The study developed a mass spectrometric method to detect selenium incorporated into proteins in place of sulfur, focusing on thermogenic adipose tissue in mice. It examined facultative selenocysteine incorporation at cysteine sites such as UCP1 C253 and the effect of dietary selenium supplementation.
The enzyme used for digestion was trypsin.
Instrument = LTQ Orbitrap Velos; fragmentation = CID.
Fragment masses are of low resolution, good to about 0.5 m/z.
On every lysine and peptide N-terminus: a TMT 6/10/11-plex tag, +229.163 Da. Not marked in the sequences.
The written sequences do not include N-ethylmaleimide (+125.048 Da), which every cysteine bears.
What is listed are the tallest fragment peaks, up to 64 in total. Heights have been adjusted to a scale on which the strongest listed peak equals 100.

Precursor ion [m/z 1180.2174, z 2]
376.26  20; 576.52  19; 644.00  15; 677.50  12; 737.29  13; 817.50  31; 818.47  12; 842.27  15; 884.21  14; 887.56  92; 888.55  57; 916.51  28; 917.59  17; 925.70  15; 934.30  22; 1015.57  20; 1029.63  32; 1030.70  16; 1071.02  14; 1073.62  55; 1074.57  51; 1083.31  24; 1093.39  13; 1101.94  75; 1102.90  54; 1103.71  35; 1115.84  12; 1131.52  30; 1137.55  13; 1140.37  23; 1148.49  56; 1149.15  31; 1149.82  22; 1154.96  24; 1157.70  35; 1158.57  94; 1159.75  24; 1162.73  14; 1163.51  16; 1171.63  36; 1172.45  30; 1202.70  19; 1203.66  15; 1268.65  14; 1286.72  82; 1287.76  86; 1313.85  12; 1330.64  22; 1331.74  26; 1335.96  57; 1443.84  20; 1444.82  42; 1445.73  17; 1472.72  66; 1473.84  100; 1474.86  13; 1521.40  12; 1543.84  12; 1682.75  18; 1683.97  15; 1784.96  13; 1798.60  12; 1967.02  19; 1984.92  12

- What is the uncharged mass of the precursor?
  From (m/z − 1.00728) × 2 we get 2358.420 Da.

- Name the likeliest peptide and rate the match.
  TKEVLQEWPLTTVK
Confidence in the match: near certain

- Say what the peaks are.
  376.26: y1; 576.52: y3; 644.00: b7^2; 677.50: y4; 817.50: b3; 818.47: b3 M+1; 887.56: y6; 888.55: y6 M+1; 916.51: b4; 917.59: b4 M+1; 1015.57: y13^2; 1029.63: b5; 1030.70: b5 M+1; 1073.62: y7; 1157.70: b6; 1171.63: p-18^2; 1202.70: y8; 1203.66: y8 M+1; 1268.65: b7-18; 1286.72: b7; 1330.64: y9; 1443.84: y10; 1472.72: b8; 1967.02: b13-17

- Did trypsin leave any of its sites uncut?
  Number missed: 1, directly after K2.

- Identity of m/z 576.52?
  m/z 576.52 is identified as y3, representing the last 3 residues (TVK), charge 1+.